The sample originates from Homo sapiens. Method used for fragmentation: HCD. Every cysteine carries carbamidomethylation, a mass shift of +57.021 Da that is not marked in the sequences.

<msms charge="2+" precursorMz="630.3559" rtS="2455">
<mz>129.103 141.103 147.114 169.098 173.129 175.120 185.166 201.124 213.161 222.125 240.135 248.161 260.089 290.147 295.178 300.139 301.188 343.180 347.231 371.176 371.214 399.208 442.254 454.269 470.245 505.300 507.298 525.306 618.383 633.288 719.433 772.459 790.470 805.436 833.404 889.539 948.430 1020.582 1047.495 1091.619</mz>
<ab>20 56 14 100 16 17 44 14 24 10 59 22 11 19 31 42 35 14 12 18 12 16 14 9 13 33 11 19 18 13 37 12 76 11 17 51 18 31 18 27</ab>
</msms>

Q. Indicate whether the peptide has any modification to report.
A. Nope.

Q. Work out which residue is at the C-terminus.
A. Lysine, symbol K.

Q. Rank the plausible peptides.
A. APAMVATLGTVTK 99%

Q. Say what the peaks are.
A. b2 169.098 | y8 790.470 | b3 240.135 | a2 141.103 | y9 889.539 | internal-PAM 300.139 | y7 719.433 | y5 505.300 | y10 1020.582 | y11 1091.619 | y2 248.161 | y1-H2O 129.103 | b4 371.176 | y6 618.383 | internal-TV-CO 173.129 | internal-PAMV 399.208 | y1 147.114 | a4 343.180 | internal-TV 201.124 | b5 470.245 | y3 347.231 | y8-H2O 772.459 | b3-H2O 222.125